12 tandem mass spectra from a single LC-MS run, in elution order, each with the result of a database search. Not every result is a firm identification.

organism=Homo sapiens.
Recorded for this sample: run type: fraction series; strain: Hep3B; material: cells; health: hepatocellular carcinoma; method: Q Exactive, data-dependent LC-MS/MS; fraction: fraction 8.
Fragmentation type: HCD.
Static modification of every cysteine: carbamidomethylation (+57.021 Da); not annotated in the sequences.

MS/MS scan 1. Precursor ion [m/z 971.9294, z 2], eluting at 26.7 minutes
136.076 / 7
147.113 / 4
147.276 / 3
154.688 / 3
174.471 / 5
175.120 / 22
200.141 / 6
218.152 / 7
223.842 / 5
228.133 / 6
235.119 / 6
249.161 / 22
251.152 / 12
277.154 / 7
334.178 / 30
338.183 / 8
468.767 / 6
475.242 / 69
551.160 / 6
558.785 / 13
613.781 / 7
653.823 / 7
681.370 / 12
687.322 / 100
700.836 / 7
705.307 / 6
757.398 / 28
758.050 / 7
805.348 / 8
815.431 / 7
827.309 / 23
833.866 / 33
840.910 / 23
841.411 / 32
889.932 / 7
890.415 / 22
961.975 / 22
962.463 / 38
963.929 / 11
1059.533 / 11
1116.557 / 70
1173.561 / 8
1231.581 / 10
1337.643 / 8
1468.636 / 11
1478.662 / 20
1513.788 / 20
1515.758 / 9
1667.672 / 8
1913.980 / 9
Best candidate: YLGMSCDGPFKPDHYR
Conf.: near certain
Error: -3.1 ppm
Taxon: Homo sapiens
Ions assigned: 175.120 -> y1+, 338.183 -> y2+, 475.242 -> y3+, 687.322 -> y5+, 815.431 -> y6+, 1059.533 -> y8+, 1116.557 -> y9+, 558.785 -> y9++, 1231.581 -> y10+, 1478.662 -> y12+, 805.348 -> y13++, 833.866 -> y14++, 890.415 -> y15++, 277.154 -> b2+, 334.178 -> b3+, 827.309 -> b7+, 1468.636 -> b13+, 249.161 -> a2+, 136.076 -> immonium Y

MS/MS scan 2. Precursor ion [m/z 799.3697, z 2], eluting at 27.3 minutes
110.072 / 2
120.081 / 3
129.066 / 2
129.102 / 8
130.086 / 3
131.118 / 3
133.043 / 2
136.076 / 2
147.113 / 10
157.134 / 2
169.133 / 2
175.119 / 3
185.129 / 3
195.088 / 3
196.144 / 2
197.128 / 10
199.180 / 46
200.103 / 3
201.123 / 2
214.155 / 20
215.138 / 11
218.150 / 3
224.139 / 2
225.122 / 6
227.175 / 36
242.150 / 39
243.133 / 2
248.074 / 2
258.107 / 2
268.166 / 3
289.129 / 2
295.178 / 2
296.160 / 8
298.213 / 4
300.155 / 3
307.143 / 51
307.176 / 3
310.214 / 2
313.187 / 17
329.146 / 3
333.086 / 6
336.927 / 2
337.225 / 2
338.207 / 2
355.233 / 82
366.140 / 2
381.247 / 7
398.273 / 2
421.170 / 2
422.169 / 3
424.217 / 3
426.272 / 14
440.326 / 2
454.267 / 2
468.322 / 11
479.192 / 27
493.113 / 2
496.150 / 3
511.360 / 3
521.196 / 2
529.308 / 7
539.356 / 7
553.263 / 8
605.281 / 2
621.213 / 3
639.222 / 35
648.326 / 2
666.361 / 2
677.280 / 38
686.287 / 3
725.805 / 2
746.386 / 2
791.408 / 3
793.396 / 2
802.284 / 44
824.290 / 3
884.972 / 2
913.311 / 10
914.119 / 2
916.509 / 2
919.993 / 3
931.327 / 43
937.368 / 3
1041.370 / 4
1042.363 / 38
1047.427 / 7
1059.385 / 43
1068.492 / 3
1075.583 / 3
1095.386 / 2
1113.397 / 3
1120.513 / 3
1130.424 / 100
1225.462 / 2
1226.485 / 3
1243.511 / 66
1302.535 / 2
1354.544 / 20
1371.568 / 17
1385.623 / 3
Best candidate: ILQLAQEYCGDCK
Conf.: near certain
Error: -1.7 ppm
Taxon: Homo sapiens
Ions assigned: 147.113 -> y1+, 307.143 -> y2+, 422.169 -> y3+, 479.192 -> y4+, 639.222 -> y5+, 802.284 -> y6+, 931.327 -> y7+, 1059.385 -> y8+, 1130.424 -> y9+, 1243.511 -> y10+, 1371.568 -> y11+, 686.287 -> y11++, 227.175 -> b2+, 355.233 -> b3+, 468.322 -> b4+, 539.356 -> b5+, 129.102 -> y1-H2O+, 130.086 -> y1-NH3+, 621.213 -> y5-H2O+, 913.311 -> y7-H2O+, 1041.370 -> y8-H2O+, 1042.363 -> y8-NH3+, 521.196 -> y8-H2O++, 1113.397 -> y9-NH3+, 1226.485 -> y10-NH3+, 1354.544 -> y11-NH3+, 677.280 -> y11-H2O++, 337.225 -> b3-H2O+, 338.207 -> b3-NH3+, 199.180 -> a2+, 440.326 -> a4+, 511.360 -> a5+, 157.134 -> internal LA-CO, 185.129 -> internal LA, 200.103 -> internal AQ, 214.155 -> internal LQ-CO, 242.150 -> internal LQ, 258.107 -> internal QE, 313.187 -> internal QLA, 329.146 -> internal AQE, 333.086 -> internal CGD, 421.170 -> internal QEY, 426.272 -> internal LQLA, 493.113 -> internal CGDC, 496.150 -> internal YCGD, 133.043 -> immonium C(cam), 136.076 -> immonium Y

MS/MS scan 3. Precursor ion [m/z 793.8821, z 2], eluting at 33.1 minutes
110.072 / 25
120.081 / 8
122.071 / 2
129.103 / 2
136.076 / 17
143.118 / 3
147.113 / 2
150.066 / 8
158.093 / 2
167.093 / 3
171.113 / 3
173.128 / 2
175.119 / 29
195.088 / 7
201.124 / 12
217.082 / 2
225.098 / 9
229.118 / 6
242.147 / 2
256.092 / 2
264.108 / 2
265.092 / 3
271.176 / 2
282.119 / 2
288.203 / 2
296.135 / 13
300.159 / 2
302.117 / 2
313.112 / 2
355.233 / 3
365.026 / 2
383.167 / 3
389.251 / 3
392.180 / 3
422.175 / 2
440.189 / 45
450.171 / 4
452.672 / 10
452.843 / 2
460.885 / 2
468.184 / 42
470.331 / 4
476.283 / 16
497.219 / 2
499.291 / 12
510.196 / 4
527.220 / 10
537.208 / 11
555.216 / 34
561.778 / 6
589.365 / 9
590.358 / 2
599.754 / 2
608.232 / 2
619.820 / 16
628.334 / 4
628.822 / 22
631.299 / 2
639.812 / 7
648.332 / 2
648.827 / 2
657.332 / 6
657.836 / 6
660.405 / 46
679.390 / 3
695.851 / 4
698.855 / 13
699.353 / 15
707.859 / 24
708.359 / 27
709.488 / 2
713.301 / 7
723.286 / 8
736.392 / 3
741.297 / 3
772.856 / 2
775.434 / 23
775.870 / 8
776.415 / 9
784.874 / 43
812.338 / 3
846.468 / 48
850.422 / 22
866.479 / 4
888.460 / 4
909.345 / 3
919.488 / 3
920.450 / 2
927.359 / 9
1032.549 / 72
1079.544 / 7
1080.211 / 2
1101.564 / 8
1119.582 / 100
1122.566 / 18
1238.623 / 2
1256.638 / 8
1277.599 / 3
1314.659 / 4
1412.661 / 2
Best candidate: GDTGHSWADALSTIR
Conf.: near certain
Error: +0.7 ppm
Taxon: Homo sapiens
Ions assigned: 175.119 -> y1+, 288.203 -> y2+, 389.251 -> y3+, 476.283 -> y4+, 589.365 -> y5+, 660.405 -> y6+, 775.434 -> y7+, 846.468 -> y8+, 1032.549 -> y9+, 1119.582 -> y10+, 1256.638 -> y11+, 628.822 -> y11++, 657.332 -> y12++, 707.859 -> y13++, 468.184 -> b5+, 555.216 -> b6+, 741.297 -> b7+, 812.338 -> b8+, 927.359 -> b9+, 599.754 -> b12++, 158.093 -> y1-NH3+, 271.176 -> y2-NH3+, 1101.564 -> y10-H2O+, 1238.623 -> y11-H2O+, 619.820 -> y11-H2O++, 648.332 -> y12-H2O++, 648.827 -> y12-NH3++, 698.855 -> y13-H2O++, 256.092 -> b3-H2O+, 313.112 -> b4-H2O+, 450.171 -> b5-H2O+, 537.208 -> b6-H2O+, 723.286 -> b7-H2O+, 909.345 -> b9-H2O+, 440.189 -> a5+, 527.220 -> a6+, 713.301 -> a7+, 784.874 -> precursor-H2O++, 167.093 -> internal GH-CO, 173.128 -> internal LS-CO, 195.088 -> internal GH, 201.124 -> internal LS, 217.082 -> internal DT, 225.098 -> internal HS, 264.108 -> internal GHS-H2O, 282.119 -> internal GHS, 296.135 -> internal TGH, 383.167 -> internal TGHS, 110.072 -> immonium H, 657.836 -> y12++ iso1, 699.353 -> y13-H2O++ iso1, 708.359 -> y13++ iso1

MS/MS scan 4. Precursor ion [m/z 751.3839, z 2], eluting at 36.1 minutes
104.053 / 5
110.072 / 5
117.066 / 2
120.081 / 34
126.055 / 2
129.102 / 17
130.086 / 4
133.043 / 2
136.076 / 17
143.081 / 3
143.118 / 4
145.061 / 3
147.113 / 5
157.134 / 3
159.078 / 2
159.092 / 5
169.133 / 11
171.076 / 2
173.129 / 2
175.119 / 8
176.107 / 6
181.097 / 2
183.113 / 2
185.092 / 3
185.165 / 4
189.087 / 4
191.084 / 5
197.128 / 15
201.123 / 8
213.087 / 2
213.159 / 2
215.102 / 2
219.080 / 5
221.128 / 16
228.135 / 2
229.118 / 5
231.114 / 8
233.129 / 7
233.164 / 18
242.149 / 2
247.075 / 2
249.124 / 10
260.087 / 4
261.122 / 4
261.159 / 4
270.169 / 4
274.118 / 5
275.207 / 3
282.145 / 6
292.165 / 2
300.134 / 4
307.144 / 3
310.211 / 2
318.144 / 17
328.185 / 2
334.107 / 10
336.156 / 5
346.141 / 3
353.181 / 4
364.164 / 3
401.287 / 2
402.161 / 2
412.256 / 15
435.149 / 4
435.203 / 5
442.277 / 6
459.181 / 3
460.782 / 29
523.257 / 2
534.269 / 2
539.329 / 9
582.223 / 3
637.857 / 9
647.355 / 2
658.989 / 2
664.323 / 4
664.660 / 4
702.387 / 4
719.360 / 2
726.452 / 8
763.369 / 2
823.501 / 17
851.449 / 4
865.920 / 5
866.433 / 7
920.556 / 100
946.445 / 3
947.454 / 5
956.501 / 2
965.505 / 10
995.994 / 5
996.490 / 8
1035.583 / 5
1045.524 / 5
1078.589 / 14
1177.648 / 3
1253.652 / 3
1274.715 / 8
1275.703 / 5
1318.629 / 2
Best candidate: FTSMDPPPVELIR
Conf.: very likely
Error: -7.6 ppm
Taxon: Homo sapiens
Ions assigned: 175.119 -> y1+, 401.287 -> y3+, 726.452 -> y6+, 823.501 -> y7+, 412.256 -> y7++, 920.556 -> y8+, 460.782 -> y8++, 1035.583 -> y9+, 1253.652 -> y11+, 249.124 -> b2+, 336.156 -> b3+, 582.223 -> b5+, 231.114 -> b2-H2O+, 318.144 -> b3-H2O+, 221.128 -> a2+, 169.133 -> internal PV-CO, 171.076 -> internal TS-H2O, 185.092 -> internal DP-CO, 189.087 -> internal TS, 191.084 -> internal SM-CO, 197.128 -> internal PV, 201.123 -> internal VE-CO, 213.087 -> internal DP, 219.080 -> internal SM, 229.118 -> internal VE, 247.075 -> internal MD, 292.165 -> internal PPP, 334.107 -> internal SMD, 104.053 -> immonium M, 120.081 -> immonium F

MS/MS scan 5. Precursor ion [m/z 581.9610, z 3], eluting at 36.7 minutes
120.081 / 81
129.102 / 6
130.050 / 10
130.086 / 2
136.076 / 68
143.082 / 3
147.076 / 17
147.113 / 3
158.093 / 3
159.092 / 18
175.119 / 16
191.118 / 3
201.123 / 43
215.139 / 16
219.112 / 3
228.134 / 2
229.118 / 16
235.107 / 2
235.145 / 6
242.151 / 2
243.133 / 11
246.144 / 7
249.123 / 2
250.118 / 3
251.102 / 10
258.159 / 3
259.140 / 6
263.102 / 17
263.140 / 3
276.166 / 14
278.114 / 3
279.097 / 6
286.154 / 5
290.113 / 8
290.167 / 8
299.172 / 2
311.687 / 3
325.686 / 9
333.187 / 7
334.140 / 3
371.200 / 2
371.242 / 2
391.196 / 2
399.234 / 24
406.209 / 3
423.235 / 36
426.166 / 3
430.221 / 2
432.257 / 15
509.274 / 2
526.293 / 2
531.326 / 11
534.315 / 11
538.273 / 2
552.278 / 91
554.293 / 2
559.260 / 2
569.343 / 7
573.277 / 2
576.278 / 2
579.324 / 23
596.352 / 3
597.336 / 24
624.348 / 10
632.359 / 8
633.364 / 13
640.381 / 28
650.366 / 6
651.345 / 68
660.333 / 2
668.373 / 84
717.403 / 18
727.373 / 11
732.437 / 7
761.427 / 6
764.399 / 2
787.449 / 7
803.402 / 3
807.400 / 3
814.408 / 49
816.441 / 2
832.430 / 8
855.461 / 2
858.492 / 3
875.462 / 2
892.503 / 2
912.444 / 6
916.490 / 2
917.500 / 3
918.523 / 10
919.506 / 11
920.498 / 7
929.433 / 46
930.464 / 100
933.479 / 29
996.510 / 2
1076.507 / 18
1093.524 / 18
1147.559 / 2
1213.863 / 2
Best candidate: RELPTAFDYVEFTR
Conf.: near certain
Error: -0.9 ppm
Taxon: Homo sapiens
Ions assigned: 175.119 -> y1+, 276.166 -> y2+, 423.235 -> y3+, 552.278 -> y4+, 651.345 -> y5+, 814.408 -> y6+, 929.433 -> y7+, 1076.507 -> y8+, 286.154 -> b2+, 399.234 -> b3+, 597.336 -> b5+, 299.172 -> b5++, 668.373 -> b6+, 930.464 -> b8+, 1093.524 -> b9+, 158.093 -> y1-NH3+, 259.140 -> y2-NH3+, 406.209 -> y3-NH3+, 191.118 -> b3-H2O++, 579.324 -> b5-H2O+, 290.167 -> b5-H2O++, 650.366 -> b6-H2O+, 325.686 -> b6-H2O++, 258.159 -> a2+, 371.242 -> a3+, 569.343 -> a5+, 640.381 -> a6+, 576.278 -> precursor-NH3+++, 201.123 -> internal VE-CO, 215.139 -> internal EL-CO, 219.112 -> internal AF, 229.118 -> internal VE, 235.107 -> internal FD-CO, 235.145 -> internal YV-CO, 243.133 -> internal EL, 249.123 -> internal FT, 251.102 -> internal DY-CO, 263.102 -> internal FD, 263.140 -> internal YV, 279.097 -> internal DY, 334.140 -> internal AFD, 426.166 -> internal FDY, 120.081 -> immonium F, 136.076 -> immonium Y

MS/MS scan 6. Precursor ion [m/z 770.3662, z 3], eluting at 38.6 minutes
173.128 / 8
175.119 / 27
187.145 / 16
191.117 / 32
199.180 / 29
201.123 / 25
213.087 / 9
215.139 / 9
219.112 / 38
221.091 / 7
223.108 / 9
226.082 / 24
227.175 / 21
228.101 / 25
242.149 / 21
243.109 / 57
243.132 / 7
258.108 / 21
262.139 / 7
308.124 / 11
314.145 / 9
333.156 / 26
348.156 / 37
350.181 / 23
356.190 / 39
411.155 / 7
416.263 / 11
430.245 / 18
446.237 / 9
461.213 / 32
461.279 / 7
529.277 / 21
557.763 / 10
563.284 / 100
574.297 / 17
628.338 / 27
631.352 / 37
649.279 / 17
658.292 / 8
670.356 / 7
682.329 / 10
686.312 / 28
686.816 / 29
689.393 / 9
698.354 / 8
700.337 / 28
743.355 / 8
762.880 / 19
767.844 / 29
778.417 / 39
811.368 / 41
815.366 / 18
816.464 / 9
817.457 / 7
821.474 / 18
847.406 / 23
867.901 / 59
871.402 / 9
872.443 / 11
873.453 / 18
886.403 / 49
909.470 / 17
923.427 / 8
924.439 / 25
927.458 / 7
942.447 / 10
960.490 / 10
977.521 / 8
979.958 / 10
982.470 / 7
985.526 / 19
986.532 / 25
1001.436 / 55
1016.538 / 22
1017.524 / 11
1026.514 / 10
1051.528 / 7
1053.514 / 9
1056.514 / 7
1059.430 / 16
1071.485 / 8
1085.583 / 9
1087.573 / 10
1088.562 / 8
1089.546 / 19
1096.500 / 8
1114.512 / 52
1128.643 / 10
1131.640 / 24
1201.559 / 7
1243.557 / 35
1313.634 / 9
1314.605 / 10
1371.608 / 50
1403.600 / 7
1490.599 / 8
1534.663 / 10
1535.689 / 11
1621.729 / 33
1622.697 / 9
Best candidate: FANQILSYGAELDADHPGFKD with an M+1 precursor
Conf.: very likely
Taxon: Homo sapiens
Ions assigned: 262.139 -> y2+, 563.284 -> y5+, 700.337 -> y6+, 815.366 -> y7+, 886.403 -> y8+, 1001.436 -> y9+, 1114.512 -> y10+, 557.763 -> y10++, 1243.557 -> y11+, 1314.605 -> y12+, 1371.608 -> y13+, 686.312 -> y13++, 1534.663 -> y14+, 767.844 -> y14++, 1621.729 -> y15+, 811.368 -> y15++, 867.901 -> y16++, 924.439 -> y17++, 219.112 -> b2+, 333.156 -> b3+, 461.213 -> b4+, 574.297 -> b5+, 682.329 -> y6-H2O+, 1096.500 -> y10-H2O+, 649.279 -> y12-NH3++, 979.958 -> y18-NH3++, 670.356 -> b6-NH3+, 191.117 -> a2+, 173.128 -> internal LS-CO, 199.180 -> internal IL-CO, 201.123 -> internal LS, 215.139 -> internal EL-CO, 221.091 -> internal YG, 227.175 -> internal IL, 242.149 -> internal QI, 243.109 -> internal NQ, 243.132 -> internal EL, 258.108 -> internal GAE, 308.124 -> internal SYG, 314.145 -> internal ANQ, 356.190 -> internal NQI, 430.245 -> internal PGFK, 686.816 -> y13++ iso1

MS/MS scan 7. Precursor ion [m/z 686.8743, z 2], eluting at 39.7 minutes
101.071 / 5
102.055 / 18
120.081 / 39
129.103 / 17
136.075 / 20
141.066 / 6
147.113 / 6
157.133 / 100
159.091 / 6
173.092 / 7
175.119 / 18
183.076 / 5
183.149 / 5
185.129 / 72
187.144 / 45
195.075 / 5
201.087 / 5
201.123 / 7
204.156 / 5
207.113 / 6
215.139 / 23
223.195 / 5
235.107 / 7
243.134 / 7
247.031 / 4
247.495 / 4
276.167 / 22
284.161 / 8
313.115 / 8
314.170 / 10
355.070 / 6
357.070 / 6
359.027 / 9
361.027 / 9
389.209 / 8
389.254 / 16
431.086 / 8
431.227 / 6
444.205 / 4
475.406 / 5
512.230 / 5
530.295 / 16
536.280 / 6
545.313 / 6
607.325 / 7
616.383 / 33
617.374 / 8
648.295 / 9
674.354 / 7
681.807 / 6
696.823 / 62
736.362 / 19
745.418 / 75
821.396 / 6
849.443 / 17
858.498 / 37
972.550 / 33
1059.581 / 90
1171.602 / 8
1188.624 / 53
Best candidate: ALESNLENLLTR
Conf.: near certain
Error: -1.3 ppm
Taxon: Homo sapiens
Ions assigned: 175.119 -> y1+, 276.167 -> y2+, 389.254 -> y3+, 616.383 -> y5+, 745.418 -> y6+, 858.498 -> y7+, 972.550 -> y8+, 1059.581 -> y9+, 530.295 -> y9++, 1188.624 -> y10+, 185.129 -> b2+, 314.170 -> b3+, 1171.602 -> y10-NH3+, 157.133 -> a2+, 187.144 -> internal LT-CO, 215.139 -> internal LT, 243.134 -> internal LE, 102.055 -> immonium E

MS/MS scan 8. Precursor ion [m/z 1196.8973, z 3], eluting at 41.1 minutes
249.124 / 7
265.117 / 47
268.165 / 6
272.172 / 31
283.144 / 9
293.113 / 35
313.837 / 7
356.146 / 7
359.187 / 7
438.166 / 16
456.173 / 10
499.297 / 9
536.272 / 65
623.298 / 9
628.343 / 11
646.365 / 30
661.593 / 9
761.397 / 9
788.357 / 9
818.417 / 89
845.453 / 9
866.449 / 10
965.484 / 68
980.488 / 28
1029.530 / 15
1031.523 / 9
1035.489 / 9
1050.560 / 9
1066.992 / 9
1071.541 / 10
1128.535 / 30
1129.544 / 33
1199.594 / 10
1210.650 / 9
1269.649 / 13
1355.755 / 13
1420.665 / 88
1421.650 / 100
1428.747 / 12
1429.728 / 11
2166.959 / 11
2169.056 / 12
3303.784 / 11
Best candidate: ENGDNEKM[Oxidation]AALEAKICHQIEYYFGDFNLPR
Conf.: very likely
Error: +7.0 ppm
Taxon: Homo sapiens
Ions assigned: 272.172 -> y2+, 499.297 -> y4+, 646.365 -> y5+, 761.397 -> y6+, 818.417 -> y7+, 965.484 -> y8+, 1128.535 -> y9+, 1420.665 -> y11+, 438.166 -> internal EYY-H2O, 456.173 -> internal EYY, 1129.544 -> y9+ iso1

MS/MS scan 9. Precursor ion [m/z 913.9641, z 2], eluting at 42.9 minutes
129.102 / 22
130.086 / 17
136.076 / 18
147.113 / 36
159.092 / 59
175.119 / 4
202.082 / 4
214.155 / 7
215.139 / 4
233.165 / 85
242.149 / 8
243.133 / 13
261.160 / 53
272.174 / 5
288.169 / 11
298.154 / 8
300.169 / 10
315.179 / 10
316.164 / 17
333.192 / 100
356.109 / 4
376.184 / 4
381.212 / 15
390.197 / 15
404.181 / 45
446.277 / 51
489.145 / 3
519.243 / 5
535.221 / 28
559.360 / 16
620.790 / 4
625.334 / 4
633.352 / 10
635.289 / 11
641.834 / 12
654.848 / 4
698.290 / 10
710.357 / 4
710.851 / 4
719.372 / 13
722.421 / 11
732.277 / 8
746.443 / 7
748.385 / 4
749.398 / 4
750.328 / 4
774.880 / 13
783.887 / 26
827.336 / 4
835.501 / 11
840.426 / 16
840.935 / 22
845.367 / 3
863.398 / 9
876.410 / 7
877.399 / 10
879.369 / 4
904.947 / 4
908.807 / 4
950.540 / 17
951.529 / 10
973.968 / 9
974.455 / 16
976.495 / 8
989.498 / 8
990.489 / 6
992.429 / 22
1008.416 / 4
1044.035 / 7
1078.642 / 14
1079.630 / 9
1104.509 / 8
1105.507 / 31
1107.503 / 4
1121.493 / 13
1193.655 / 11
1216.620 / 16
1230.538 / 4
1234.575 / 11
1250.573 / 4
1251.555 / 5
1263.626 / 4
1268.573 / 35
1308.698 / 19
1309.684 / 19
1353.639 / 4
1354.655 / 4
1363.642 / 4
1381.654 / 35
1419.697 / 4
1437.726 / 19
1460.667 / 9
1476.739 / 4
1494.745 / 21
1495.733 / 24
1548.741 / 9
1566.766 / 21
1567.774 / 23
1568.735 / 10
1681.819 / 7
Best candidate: FLEEDDKDLYILWK
Conf.: near certain
Error: -0.1 ppm
Taxon: Homo sapiens
Ions assigned: 147.113 -> y1+, 333.192 -> y2+, 446.277 -> y3+, 559.360 -> y4+, 722.421 -> y5+, 835.501 -> y6+, 950.540 -> y7+, 1078.642 -> y8+, 1193.655 -> y9+, 1308.698 -> y10+, 654.848 -> y10++, 1437.726 -> y11+, 719.372 -> y11++, 1566.766 -> y12+, 783.887 -> y12++, 840.426 -> y13++, 261.160 -> b2+, 390.197 -> b3+, 519.243 -> b4+, 877.399 -> b7+, 992.429 -> b8+, 1105.507 -> b9+, 1268.573 -> b10+, 1381.654 -> b11+, 1494.745 -> b12+, 129.102 -> y1-H2O+, 130.086 -> y1-NH3+, 315.179 -> y2-H2O+, 316.164 -> y2-NH3+, 1419.697 -> y11-H2O+, 710.357 -> y11-H2O++, 710.851 -> y11-NH3++, 1548.741 -> y12-H2O+, 774.880 -> y12-H2O++, 1250.573 -> b10-H2O+, 1251.555 -> b10-NH3+, 1363.642 -> b11-H2O+, 1476.739 -> b12-H2O+, 233.165 -> a2+, 904.947 -> precursor-H2O++, 215.139 -> internal LE-CO, 243.133 -> internal LE, 272.174 -> internal LW-CO, 300.169 -> internal LW, 489.145 -> internal EEDD, 136.076 -> immonium Y, 159.092 -> immonium W, 840.935 -> y13++ iso1, 1567.774 -> y12+ iso1

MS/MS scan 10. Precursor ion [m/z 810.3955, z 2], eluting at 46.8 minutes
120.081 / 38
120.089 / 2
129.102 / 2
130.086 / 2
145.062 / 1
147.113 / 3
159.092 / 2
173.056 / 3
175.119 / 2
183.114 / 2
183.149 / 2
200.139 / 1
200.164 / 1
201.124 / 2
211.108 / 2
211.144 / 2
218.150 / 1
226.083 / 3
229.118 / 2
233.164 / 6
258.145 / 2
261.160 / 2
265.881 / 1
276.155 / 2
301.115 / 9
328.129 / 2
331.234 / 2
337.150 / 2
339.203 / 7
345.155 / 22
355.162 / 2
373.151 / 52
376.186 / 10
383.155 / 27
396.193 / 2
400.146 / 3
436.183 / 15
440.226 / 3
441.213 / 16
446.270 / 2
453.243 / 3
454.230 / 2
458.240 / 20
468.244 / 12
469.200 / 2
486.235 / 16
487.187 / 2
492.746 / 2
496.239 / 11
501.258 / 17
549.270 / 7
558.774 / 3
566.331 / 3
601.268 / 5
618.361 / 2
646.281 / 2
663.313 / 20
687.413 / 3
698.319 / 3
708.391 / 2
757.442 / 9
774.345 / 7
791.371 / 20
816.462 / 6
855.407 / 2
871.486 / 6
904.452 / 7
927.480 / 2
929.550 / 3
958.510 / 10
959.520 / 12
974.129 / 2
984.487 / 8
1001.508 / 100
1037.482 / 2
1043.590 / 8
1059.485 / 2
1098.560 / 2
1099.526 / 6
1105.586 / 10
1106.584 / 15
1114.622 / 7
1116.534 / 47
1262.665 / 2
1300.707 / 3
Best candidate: Q[Deamidated]NFIDPLQNLCEK
Conf.: likely
Alternatives: QNFIDPLQNLCEK with an M+1 precursor, long shot; QN[Deamidated]FIDPLQNLCEK, long shot
Taxon: Homo sapiens
Ions assigned under the best match: 147.113 -> y1+, 276.155 -> y2+, 436.183 -> y3+, 549.270 -> y4+, 663.313 -> y5+, 791.371 -> y6+, 396.193 -> y6++, 904.452 -> y7+, 1001.508 -> y8+, 501.258 -> y8++, 1116.534 -> y9+, 558.774 -> y9++, 129.102 -> y1-H2O+, 130.086 -> y1-NH3+, 258.145 -> y2-H2O+, 646.281 -> y5-NH3+, 774.345 -> y6-NH3+, 984.487 -> y8-NH3+, 492.746 -> y8-NH3++, 226.083 -> b2-H2O+, 373.151 -> b3-H2O+, 486.235 -> b4-H2O+, 601.268 -> b5-H2O+, 698.319 -> b6-H2O+, 183.149 -> internal PL-CO, 201.124 -> internal ID-CO, 211.144 -> internal PL, 229.118 -> internal ID, 233.164 -> internal FI-CO, 261.160 -> internal FI, 339.203 -> internal PLQ, 376.186 -> internal FID, 453.243 -> internal PLQN, 454.230 -> internal DPLQ, 566.331 -> internal PLQNL, 120.081 -> immonium F

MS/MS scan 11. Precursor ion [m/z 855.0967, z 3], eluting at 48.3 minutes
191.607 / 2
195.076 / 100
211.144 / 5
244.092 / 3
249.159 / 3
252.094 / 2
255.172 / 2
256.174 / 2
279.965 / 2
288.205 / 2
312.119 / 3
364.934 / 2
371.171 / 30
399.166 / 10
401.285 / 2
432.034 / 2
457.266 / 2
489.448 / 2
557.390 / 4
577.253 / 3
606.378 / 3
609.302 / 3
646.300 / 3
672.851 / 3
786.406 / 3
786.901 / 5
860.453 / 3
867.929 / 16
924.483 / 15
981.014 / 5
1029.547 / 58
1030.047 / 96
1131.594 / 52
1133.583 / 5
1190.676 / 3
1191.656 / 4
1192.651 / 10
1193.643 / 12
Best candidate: [Acetyl]-QMGFPLIYVEAEQVEDDRLLR
Conf.: very likely
Error: -4.1 ppm
Taxon: Homo sapiens
Ions assigned: 288.205 -> y2+, 401.285 -> y3+, 557.390 -> y4+, 786.406 -> y13++, 867.929 -> y14++, 924.483 -> y15++, 981.014 -> y16++, 1029.547 -> y17++, 1131.594 -> y19++, 786.901 -> y13++ iso1, 1030.047 -> y17++ iso1

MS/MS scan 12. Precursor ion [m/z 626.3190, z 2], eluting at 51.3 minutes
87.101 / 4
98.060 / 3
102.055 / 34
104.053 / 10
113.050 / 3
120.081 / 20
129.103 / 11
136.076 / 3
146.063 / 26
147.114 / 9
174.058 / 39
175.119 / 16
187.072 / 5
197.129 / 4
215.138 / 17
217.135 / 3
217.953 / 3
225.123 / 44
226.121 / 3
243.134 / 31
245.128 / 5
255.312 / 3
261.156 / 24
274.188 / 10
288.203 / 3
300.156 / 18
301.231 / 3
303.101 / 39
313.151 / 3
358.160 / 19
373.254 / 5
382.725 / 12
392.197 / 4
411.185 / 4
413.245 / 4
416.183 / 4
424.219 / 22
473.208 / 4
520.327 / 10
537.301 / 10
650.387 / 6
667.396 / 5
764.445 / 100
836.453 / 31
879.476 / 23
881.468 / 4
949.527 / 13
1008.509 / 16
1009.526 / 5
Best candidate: [Carbamyl]-SLEDPFFVVR
Conf.: near certain
Error: -4.9 ppm
Taxon: Homo sapiens
Ions assigned: 175.119 -> y1+, 274.188 -> y2+, 373.254 -> y3+, 520.327 -> y4+, 667.396 -> y5+, 764.445 -> y6+, 382.725 -> y6++, 879.476 -> y7+, 1008.509 -> y8+, 226.121 -> b2-H2O+, 358.160 -> internal LED, 392.197 -> internal PFF, 102.055 -> immonium E, 120.081 -> immonium F